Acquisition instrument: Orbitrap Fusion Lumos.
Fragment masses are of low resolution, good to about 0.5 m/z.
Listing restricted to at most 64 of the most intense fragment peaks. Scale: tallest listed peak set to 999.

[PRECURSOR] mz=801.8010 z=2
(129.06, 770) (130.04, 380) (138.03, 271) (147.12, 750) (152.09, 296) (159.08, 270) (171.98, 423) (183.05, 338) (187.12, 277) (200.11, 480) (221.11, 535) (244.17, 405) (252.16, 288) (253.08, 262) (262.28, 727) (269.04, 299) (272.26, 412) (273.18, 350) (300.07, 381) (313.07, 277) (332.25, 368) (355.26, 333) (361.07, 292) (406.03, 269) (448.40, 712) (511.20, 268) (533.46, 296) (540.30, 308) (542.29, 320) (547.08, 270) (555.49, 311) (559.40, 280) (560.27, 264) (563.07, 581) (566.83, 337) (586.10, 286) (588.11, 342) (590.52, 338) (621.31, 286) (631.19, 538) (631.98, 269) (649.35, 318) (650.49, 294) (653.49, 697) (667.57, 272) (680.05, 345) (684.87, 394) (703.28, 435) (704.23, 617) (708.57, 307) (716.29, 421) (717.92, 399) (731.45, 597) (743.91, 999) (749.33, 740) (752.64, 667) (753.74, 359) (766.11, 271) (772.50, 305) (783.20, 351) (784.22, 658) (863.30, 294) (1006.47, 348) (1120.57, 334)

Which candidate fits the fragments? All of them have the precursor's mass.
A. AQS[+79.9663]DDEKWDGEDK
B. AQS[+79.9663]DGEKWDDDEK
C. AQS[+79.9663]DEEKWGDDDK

(A)
Matched b and y ions stand at 8 for A, 4 for B and 5 for C.

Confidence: very strong
Interpreted peaks:
129.06 y1-H2O
147.12 y1
749.33 y6
262.28 y2
448.40 y4
752.64 prec-H3PO4++
563.07 y5
200.11 b2
171.98 a2
1006.47 y8
680.05 b12-H3PO4++
183.05 b2-NH3
269.04 b3-H3PO4
159.08 imm. W